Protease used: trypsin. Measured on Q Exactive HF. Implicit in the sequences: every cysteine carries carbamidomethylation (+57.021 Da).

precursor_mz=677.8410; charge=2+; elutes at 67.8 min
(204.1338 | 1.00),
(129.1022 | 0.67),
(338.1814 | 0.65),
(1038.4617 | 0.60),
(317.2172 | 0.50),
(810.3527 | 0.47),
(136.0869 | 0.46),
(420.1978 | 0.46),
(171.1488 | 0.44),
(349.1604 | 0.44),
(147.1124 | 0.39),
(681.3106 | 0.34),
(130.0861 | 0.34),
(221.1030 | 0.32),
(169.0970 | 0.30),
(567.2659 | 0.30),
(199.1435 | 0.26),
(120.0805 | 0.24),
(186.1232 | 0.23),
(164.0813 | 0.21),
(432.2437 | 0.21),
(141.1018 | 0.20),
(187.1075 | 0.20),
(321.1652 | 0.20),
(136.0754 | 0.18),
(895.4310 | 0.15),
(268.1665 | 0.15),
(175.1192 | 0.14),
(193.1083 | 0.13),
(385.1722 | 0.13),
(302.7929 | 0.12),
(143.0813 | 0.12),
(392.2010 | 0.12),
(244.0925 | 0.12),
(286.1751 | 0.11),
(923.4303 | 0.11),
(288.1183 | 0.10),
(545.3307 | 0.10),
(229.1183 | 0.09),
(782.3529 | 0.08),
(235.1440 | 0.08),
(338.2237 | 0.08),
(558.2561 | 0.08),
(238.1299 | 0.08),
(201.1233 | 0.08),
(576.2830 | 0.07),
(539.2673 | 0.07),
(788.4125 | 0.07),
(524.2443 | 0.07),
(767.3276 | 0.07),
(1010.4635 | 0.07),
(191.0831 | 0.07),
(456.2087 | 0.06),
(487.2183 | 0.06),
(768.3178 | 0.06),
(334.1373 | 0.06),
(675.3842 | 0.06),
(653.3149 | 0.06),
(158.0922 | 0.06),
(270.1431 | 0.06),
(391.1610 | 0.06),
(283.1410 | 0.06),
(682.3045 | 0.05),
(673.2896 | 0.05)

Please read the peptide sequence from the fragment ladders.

At charge 2+, a precursor m/z of 677.8410 gives a neutral mass of 1353.667 Da.

The y-ion series, read from the C-terminus, with a start of 19.018 (water plus a proton):
y1 147.1124: +128.0946 = K
y2 204.1338: +57.0214 = G
y3 317.2172: +113.0834 = L/I
y4 432.2437: +115.0265 = D
y5 545.3307: +113.0870 = L/I
y7 788.4125: +243.0818 = a gap that fits D + Q, or E + N, or G + W (order open)
Interval from the last y ion to the full peptide (MH+): 566.26 = residues not identified by this step

b series from the N-terminal end, starting value H+ (1.007):
b1 164.0813: +163.0740 = possibly Y
b2 221.1030: +57.0217 = G
b3 349.1604: +128.0574 = Q
b4 420.1978: +71.0374 = A
b5 567.2659: +147.0681 = F
b6 681.3106: +114.0447 = N
b7 810.3527: +129.0421 = E
b8 923.4303: +113.0776 = L/I
b9 1038.4617: +115.0314 = D
Delta mass, final b ion to full peptide (MH+ minus water): 298.20 = residues not identified by this step

From these steps alone: <gap 163.0740>GQAFNELDLGK. Each L may be isoleucine.

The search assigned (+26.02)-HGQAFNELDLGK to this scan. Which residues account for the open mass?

(+26.02)-H accounts for the 163.0740 gap (calc. 163.075).
Total: 1353.668 Da calculated, 1353.667 Da from the precursor.

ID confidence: 85%
Annotated peaks: 204.13: y2, 129.10: y1-H2O, 1038.46: b9, 317.22: y3, 810.35: b7, 136.09: a1, 420.20: b4, 349.16: b3, 147.11: y1, 681.31: b6, 130.09: y1-NH3, 221.10: b2, 567.27: b5, 120.08: imm. F, 186.12: y2-H2O, 164.08: b1, 432.24: y4, 187.11: y2-NH3, 321.17: a3, 193.11: a2, 392.20: a4, 244.09: internal NE, 923.43: b8, 545.33: y5, 229.12: internal LD, 782.35: a7, 201.12: internal LD-CO, 539.27: a5, 788.41: y7, 1010.46: a9, 653.31: a6, 391.16: internal FNE